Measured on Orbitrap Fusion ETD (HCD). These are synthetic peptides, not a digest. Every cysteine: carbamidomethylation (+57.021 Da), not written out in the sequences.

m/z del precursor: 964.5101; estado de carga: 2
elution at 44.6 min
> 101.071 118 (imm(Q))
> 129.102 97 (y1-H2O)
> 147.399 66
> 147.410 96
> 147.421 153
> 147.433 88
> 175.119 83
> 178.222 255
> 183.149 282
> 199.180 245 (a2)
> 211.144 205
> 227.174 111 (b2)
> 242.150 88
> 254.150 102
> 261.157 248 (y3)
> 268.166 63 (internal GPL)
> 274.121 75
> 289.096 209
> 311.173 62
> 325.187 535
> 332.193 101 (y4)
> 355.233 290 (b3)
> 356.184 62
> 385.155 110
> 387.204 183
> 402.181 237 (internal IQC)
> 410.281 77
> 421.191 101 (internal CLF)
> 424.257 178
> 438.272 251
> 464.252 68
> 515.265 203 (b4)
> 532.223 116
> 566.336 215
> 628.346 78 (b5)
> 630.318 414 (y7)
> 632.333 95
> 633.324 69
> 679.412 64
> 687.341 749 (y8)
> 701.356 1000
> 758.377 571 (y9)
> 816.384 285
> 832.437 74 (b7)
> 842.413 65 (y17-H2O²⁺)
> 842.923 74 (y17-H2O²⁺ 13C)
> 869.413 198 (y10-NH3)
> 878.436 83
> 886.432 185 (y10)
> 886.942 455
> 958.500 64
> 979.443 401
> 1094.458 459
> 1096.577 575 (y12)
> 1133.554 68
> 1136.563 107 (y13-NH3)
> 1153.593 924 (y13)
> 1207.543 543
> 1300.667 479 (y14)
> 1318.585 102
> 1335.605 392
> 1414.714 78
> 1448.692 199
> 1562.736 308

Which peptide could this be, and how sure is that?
{"LIQCLFGPLQAGPSNAGGK": "very strong, 99%"}

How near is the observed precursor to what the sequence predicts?
Computed m/z 964.5066, giving +3.7 ppm error.

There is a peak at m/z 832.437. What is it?
Ion: b7. m/z: 832.437. Corresponds to the first 7 residues (LIQCLFG), charge 1+.

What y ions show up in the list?
y3, y4, y7, y8, y9, y10, y12, y13 and y14.

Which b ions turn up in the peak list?
b2, b3, b4, b5 and b7.